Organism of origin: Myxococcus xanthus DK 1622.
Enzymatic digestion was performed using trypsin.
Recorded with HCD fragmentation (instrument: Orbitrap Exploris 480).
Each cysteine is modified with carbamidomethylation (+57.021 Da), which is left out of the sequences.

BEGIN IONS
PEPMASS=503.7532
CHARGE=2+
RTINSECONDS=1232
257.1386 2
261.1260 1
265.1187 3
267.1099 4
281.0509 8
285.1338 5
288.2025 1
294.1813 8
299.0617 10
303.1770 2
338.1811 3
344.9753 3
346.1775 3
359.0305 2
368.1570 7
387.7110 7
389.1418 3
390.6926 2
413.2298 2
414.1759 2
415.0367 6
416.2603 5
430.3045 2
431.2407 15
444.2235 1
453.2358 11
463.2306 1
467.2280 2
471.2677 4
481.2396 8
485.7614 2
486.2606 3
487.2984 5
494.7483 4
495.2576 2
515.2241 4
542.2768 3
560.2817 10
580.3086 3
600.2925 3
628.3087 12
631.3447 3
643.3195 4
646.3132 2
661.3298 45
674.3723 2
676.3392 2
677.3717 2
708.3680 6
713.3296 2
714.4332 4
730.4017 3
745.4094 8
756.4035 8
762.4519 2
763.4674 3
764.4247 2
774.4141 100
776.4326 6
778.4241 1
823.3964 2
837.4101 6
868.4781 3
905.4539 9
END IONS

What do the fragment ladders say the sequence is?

Precursor m/z 503.7532, charge 2+, neutral mass 1005.492 Da.

y series | from C-terminus | start H2O + H+ (19.018):
y2 294.1813: +275.1635 = possibly F + K (order not shown)
y3 431.2407: +137.0594 = H
y4 560.2817: +129.0410 = E
y5 661.3298: +101.0481 = T
y6 774.4141: +113.0843 = L/I
y7 905.4539: +131.0398 = M
Intact peptide (MH+) less the final y ion: 101.05 = T

Beginning at a proton (1.007), read the b ions from the N-terminus:
b(n) 346.1775: +345.1702 = an open gap
b(n) 713.3296: +367.1521 = an open gap
Taking water and the last b ion from MH+ leaves 275.16 = possibly F + K (order not shown)

Partial sequence: TMLTEH<gap 275.1635>. L is written for L/I.

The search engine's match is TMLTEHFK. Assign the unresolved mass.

275.1635 Da is FK, whose residues add up to 275.163.
Peptide mass: 1005.495 Da (calculated).

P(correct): 99%
Annotated peaks: int. HF-CO = 257.1386; int. EH = 267.1099; int. HF = 285.1338; y2 = 294.1813; b3 = 346.1775; int. TEH = 368.1570; y6++ = 387.7110; y3-H2O = 413.2298; int. EHF = 414.1759; y3 = 431.2407; y7-H2O++ = 444.2235; y7++ = 453.2358; int. LTEH = 481.2396; p-H2O++ = 494.7483; int. TEHF = 515.2241; y4-H2O = 542.2768; y4 = 560.2817; y5-H2O = 643.3195; y5 = 661.3298; b6 = 713.3296; y6-H2O = 756.4035; y6 = 774.4141; y7 = 905.4539